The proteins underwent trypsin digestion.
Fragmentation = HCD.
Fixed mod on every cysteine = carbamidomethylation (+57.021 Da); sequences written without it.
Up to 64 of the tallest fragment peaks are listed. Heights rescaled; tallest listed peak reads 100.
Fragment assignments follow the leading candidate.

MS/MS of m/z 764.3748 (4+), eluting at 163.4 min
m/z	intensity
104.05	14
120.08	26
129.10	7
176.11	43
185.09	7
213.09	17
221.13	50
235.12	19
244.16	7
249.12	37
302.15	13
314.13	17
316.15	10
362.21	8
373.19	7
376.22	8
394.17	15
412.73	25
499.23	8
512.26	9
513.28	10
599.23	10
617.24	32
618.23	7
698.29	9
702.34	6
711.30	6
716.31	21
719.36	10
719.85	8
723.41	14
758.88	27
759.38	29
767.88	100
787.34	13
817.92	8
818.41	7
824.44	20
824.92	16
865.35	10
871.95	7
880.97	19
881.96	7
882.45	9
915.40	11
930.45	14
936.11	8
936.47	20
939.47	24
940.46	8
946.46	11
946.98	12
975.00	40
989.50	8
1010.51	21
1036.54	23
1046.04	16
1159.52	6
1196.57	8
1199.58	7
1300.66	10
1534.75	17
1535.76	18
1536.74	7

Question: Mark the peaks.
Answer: 376.22 (y(3) +TQK); 513.28 (y(4) +H); 723.41 (y(6) +PI); 362.21 (y(6)²⁺); 412.73 (y(7)²⁺ +T); 1036.54 (y(9) +PD); 1300.66 (y(11) +TY); 719.36 (y(12)²⁺ +H); 1534.75 (y(13) +P); 767.88 (y(13)²⁺); 512.26 (y(13)³⁺); 880.97 (y(15)²⁺ +LI); 975.00 (y(17)²⁺ +GM); 1010.51 (y(18)²⁺ +A); 1046.04 (y(19)²⁺ +A); 249.12 (b(2) +FT); 865.35 (b(8)); 129.10 (y(1)-H2O); 758.88 (y(13)-H2O²⁺); 759.38 (y(13)-NH3²⁺); 871.95 (y(15)-H2O²⁺); 221.13 (a(2)); 185.09 (PD-CO internal); 213.09 (PD internal); 235.12 (PH internal); 302.15 (GML internal); 314.13 (TPD internal); 373.19 (AGML internal); 499.23 (PHTY internal); 617.24 (PDTTSD internal); 711.30 (PHTYPD internal); 104.05 (immonium M); 120.08 (immonium F); 1535.76 (y(13) isotope)

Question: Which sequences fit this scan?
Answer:
1) FTPDTTSDVAAGMLIPHTYPDTPIHTQK: 0.99